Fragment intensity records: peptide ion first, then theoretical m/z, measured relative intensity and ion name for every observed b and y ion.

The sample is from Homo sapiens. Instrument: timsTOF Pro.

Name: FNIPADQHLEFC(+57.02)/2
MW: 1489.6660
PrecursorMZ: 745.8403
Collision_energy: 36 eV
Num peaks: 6
262.119 100 b2
658.320 80 b6
948.388 39 y7
1019.425 50 y8
1116.478 71 y9
1229.562 37 y10

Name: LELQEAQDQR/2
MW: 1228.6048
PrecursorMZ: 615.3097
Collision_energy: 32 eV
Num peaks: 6
546.263 55 y4
617.300 50 y5
746.343 100 y6
874.401 15 y7
987.485 40 y8
1116.528 12 y9

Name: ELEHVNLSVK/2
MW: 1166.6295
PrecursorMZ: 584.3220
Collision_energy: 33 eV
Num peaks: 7
333.213 48 y3
509.235 35 b4
608.304 26 b5
659.409 100 y6
796.468 40 y7
925.510 36 y8
1021.531 53 b9

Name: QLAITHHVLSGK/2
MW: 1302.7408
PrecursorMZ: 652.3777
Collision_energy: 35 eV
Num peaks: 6
404.250 59 y4
777.437 48 y7
878.484 75 y8
991.568 69 y9
1062.605 100 y10
1175.690 54 y11

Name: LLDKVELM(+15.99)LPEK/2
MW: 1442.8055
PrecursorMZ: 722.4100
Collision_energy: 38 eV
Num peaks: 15
342.202 54 b3
373.208 74 y3
470.297 76 b4
486.292 58 y4
569.366 61 b5
633.328 80 y5
698.408 40 b6
746.412 31 y6
811.492 67 b7
875.454 80 y7
958.528 46 b8
974.523 75 y8
1217.645 46 y10
1297.707 80 b11
1330.729 100 y11

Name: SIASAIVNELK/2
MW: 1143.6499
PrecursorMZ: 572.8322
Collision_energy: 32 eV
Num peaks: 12
201.123 48 b2
272.160 100 b3
359.193 25 b4
389.239 60 y3
430.230 35 b5
503.282 45 y4
543.314 17 b6
602.351 52 y5
715.435 51 y6
786.472 6 y7
873.504 42 y8
944.541 58 y9